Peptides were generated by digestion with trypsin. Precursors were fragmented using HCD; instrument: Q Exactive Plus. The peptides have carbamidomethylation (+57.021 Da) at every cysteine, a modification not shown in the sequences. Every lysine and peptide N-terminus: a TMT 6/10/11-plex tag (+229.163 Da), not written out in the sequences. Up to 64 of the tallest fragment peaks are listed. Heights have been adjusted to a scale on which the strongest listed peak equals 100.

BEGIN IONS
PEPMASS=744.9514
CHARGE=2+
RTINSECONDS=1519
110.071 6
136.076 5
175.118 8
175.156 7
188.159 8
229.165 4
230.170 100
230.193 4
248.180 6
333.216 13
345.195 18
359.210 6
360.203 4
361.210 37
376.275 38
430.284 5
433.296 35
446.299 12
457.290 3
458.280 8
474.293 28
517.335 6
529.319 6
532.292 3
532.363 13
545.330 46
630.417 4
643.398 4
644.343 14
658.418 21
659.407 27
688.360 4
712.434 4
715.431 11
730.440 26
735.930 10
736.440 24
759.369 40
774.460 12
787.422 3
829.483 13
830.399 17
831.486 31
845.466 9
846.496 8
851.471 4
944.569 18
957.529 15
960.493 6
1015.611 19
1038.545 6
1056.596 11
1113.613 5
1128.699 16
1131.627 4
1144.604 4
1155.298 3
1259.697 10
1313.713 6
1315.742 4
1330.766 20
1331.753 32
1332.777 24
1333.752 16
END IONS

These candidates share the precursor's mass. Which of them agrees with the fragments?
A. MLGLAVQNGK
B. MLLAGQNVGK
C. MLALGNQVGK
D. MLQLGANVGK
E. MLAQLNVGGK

MLALGNQVGK, labeled C. Totals of matched b and y ions: 10 for A, 14 for B, 17 for C, 12 for D and 10 for E.

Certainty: near certain, 99%
Ion assignments: 376.275 (y1); 433.296 (y2); 532.363 (y3); 774.460 (y5); 831.486 (y6); 944.569 (y7); 1015.611 (y8); 1128.699 (y9); 361.210 (b1); 474.293 (b2); 545.330 (b3); 658.418 (b4); 715.431 (b5); 829.483 (b6); 957.529 (b7); 1056.596 (b8); 1113.613 (b9); 643.398 (y4-NH3); 333.216 (a1); 446.299 (a2); 517.335 (a3); 630.417 (a4); 736.440 (prec-NH3++); 230.170 (cleaved tag)
Likely also present: DLADDAPWK, 2+, precursor 744.91. Ions: 458.280 (b2); 529.319 (b3); 644.343 (b4); 659.407 (y3); 730.440 (y4); 759.369 (b5); 845.466 (y5); 960.493 (y6)